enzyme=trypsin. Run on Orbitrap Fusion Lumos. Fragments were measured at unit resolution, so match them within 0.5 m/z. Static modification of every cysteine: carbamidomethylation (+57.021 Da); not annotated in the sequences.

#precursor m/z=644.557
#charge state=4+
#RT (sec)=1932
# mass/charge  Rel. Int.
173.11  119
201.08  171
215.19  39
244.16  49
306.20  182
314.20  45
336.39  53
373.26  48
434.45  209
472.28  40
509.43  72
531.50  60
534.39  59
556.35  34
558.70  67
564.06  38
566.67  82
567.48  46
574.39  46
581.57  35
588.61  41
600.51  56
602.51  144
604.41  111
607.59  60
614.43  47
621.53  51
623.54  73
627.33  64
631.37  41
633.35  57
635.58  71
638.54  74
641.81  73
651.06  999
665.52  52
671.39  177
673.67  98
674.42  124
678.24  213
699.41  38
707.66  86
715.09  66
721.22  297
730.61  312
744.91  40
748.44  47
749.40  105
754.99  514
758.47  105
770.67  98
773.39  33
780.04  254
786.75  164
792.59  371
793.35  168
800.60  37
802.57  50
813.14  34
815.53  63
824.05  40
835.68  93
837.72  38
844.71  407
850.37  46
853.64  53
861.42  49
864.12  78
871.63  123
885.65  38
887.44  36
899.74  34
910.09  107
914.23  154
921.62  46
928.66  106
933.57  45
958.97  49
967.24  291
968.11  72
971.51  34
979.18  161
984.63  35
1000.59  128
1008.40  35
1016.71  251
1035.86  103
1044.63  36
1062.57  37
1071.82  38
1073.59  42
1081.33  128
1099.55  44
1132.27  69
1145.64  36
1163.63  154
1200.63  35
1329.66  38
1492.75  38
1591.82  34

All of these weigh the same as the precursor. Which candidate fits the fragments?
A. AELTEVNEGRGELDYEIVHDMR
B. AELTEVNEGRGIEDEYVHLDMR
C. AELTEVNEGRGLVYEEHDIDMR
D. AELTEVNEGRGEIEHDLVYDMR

Candidate B, AELTEVNEGRGIEDEYVHLDMR. Tally of matched b and y ions: 22 for A, 25 for B, 21 for C and 18 for D.

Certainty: 99%
Peak annotations:
mz,ion
173.11,a2
201.08,b2
306.20,y2
314.20,b3
534.39,y4
635.58,b12(2+)
671.39,y5
678.24,y17(3+)
721.22,y18(3+)
754.99,y19(3+)
770.67,y6
792.59,y20(3+)
835.68,y21(3+)
910.09,y15(2+)
933.57,y7
967.24,y16(2+)
1016.71,y17(2+)
1062.57,y8
1081.33,y18(2+)
1099.55,b10